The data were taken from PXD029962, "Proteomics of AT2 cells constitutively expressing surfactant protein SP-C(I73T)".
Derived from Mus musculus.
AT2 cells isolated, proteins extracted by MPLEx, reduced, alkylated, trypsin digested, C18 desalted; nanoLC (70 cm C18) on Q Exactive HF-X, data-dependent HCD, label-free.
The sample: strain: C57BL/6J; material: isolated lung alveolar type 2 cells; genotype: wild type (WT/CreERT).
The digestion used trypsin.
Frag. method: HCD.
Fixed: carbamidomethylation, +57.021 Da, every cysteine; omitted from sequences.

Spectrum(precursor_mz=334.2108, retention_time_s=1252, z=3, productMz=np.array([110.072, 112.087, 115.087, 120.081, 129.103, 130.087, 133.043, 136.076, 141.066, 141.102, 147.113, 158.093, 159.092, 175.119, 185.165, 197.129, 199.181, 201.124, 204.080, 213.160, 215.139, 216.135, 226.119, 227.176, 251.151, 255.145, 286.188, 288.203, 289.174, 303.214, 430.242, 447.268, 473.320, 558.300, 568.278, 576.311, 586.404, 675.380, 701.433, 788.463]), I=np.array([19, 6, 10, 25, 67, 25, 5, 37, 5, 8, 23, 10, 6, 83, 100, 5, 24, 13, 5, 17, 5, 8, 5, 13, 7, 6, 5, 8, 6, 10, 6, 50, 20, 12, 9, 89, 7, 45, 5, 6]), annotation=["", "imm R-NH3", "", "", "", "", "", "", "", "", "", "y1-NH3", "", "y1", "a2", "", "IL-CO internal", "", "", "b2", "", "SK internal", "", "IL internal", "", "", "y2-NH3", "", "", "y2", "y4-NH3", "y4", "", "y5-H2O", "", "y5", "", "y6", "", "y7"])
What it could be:
- VILVEGSKR | 0.99
PTMs: none
Precursor error: +2.9 ppm
From protein: Protoporphyrinogen oxidase (Ppox, P51175)
Residues: 30-38
Organism: Mus musculus
Residues the ladder does not order: V1-I2, G6-S7